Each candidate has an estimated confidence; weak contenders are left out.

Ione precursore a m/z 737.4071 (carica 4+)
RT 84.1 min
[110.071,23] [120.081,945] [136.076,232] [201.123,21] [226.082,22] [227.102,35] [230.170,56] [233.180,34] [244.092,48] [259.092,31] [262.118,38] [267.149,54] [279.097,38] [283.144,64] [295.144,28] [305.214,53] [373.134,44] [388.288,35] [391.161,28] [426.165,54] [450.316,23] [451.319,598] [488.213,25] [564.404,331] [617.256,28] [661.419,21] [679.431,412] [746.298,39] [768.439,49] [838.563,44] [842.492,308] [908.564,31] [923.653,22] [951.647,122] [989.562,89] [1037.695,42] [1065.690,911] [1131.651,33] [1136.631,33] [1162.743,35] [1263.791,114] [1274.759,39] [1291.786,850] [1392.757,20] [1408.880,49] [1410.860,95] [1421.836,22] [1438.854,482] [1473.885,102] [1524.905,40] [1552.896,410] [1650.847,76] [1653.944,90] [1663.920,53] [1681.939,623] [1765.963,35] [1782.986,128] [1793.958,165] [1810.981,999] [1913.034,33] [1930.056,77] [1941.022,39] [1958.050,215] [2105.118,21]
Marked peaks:
1810.981: b10+
120.081: immonium F
1065.690: b4+
1291.786: b6+
1681.939: b9+
451.319: y1+
1438.854: b7+
679.431: y3+
1552.896: b8+
564.404: y2+
842.492: y4+
136.076: immonium Y
1958.050: b11+
1793.958: b10-NH3+
1782.986: a10+
951.647: b3+
1263.791: a6+
1410.860: a7+
1653.944: a9+
989.562: y5+
1930.056: a11+
267.149: internal-FF-CO
426.165: internal-FYD
305.214: cleaved tag
1663.920: b9-H2O+
768.439: b8-NH3++
244.092: internal-NE
838.563: b2+
373.134: internal-NEE
1037.695: a4+
1524.905: a8+
1941.022: b11-NH3+
746.298: internal-PEFNEE
1274.759: b6-NH3+
279.097: internal-YD
262.118: internal-FN
1162.743: b5+
227.102: internal-PE
1136.631: y6+
259.092: internal-EE
391.161: internal-EFN
617.256: internal-PEFNE
295.144: internal-FF
488.213: internal-NPEF
226.082: internal-NE-H2O
1421.836: b7-NH3+
923.653: a3+
2105.118: b12+
661.419: y3-H2O+
First choice: (+304.21)-K(+304.21)TLNPEFNEEFFYDIK(+304.21) (confidence 99%)
Modifications: a TMTpro tag on the N-terminus, a TMTpro tag on K1 and a TMTpro tag on K16
Molecular formula: C120[13C]21H211N23[15N]6O38
Precursor mass error: -0.1 ppm
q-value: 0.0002
Species: Rattus norvegicus
Residues the ladder does not order: K1-T2

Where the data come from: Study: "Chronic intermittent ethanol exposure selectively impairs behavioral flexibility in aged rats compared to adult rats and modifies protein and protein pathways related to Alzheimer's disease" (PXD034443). The sample derives from Rattus norvegicus. Sample conditions: material: hippocampus; time: aged (70 weeks old at start); tmt mix: ethanol gavage and water gavage rats; fraction: 17. enzyme=trypsin. The instrument used was Q Exactive HF.